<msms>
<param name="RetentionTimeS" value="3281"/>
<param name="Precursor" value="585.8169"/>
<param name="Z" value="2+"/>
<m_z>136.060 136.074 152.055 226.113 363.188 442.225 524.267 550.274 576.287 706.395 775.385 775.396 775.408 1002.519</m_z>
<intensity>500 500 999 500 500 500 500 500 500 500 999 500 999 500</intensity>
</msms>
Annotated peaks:
y3 363.19
y6 576.29
y9 775.39
y12 1002.52
Likeliest peptide: APGAVGAAAAAMGR, probable
Modified residues: none
Molecular formula: C48H83N17O15S
Theoretical neutral mass: 1169.5975 Da
Mass error: +18.5 ppm
From protein: Uncharacterized protein (CHLRE_10g454600v5, A0A2K3DBE6)
Species: Chlamydomonas reinhardtii

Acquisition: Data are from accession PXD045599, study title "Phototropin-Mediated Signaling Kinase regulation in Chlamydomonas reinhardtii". This one is from Chlamydomonas reinhardtii. For digestion, trypsin was used. The measurements were made on TripleTOF 5600.